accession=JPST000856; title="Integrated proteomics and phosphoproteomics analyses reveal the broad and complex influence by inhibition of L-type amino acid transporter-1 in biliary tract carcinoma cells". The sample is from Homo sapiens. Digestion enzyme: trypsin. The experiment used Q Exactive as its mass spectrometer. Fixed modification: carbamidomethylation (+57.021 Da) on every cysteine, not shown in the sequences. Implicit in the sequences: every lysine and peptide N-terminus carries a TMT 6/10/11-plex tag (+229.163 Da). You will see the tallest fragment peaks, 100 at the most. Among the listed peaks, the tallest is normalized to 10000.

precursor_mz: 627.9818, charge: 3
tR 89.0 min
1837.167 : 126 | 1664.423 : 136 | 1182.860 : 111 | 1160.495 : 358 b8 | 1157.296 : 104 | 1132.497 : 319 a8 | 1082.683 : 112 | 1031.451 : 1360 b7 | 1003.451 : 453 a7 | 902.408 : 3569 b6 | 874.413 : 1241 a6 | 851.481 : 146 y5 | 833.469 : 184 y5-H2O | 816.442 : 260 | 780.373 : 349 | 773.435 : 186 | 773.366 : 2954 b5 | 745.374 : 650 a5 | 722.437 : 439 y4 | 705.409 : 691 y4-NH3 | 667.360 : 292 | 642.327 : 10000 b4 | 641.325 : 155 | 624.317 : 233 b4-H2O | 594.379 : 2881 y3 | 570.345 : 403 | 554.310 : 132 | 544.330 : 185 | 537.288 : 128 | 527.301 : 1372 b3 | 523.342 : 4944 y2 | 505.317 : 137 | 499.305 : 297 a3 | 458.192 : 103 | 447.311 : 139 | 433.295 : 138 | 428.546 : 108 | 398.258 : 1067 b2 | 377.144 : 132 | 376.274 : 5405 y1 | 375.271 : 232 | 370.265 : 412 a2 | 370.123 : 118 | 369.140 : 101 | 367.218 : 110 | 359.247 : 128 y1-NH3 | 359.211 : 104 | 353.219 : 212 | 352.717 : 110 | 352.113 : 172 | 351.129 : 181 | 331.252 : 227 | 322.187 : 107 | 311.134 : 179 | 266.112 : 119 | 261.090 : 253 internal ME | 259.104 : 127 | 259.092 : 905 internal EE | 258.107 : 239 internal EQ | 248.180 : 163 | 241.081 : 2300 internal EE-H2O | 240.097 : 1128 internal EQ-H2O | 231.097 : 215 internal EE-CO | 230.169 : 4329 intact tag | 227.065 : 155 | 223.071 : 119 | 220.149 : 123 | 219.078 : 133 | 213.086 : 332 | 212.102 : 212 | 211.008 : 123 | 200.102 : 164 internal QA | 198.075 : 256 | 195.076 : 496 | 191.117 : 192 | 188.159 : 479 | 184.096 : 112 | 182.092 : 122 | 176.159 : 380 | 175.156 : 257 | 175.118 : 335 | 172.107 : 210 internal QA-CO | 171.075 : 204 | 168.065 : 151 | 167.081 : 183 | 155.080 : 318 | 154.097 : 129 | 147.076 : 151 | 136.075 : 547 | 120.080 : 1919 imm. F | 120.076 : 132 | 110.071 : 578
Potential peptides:
* PAEDMEEEQAFK (confidence 99%)
PTMs: only the fixed ones
Elemental formula: C76[13C]8H130N16[15N]2O28S
Calculated mass: 1880.9232 Da
Share of listed intensity explained: 81%
Cleavages seen: 10 of 11
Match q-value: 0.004
Measured neutral mass: 1880.924 Da
Order taken from the database: P1-A2